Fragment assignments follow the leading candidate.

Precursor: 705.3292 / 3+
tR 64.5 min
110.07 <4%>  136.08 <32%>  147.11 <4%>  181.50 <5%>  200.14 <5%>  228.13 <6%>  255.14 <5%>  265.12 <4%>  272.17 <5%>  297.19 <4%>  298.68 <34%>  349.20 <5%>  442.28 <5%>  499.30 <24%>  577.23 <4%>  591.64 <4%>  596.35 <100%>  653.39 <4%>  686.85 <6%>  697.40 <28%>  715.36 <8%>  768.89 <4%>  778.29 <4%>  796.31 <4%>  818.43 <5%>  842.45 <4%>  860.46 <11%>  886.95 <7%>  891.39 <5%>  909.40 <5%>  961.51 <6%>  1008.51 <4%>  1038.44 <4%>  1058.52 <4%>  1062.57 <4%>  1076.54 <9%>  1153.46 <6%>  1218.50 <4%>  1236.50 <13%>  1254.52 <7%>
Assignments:
* 272.17 = y(2)
* 442.28 = y(4)
* 499.30 = y(5)
* 596.35 = y(6)
* 298.68 = y(6) 2+
* 697.40 = y(7)
* 349.20 = y(7) 2+
* 860.46 = y(8)
* 961.51 = y(9)
* 1076.54 = y(10)
* 796.31 = b(8)
* 909.40 = b(9)
* 1038.44 = b(10)
* 1153.46 = b(11)
* 1254.52 = b(12)
* 255.14 = y(2)-NH3
* 842.45 = y(8)-H2O
* 1058.52 = y(10)-H2O
* 891.39 = b(9)-H2O
* 1236.50 = b(12)-H2O
* 200.14 = internal NL-CO
* 228.13 = internal NL
* 265.12 = internal TY
* 136.08 = Y immonium
Rank 1: YGTEGSSNLEDTYTPGGLPR (almost certain)
Chemical formula: C90H136N24O35 | Theoretical neutral mass: 2112.9600 Da | Share of listed intensity explained: 82% | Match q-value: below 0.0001 | Organism: Toxoplasma gondii | Precursor neutral mass: 2112.966 Da

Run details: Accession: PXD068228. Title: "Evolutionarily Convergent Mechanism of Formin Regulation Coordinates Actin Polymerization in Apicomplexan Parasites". Origin (species): Toxoplasma gondii ME49. Recorded for this sample: strain: ME49; extract: in-gel tryptic digest. The protease used was trypsin. These spectra were measured on Orbitrap Eclipse.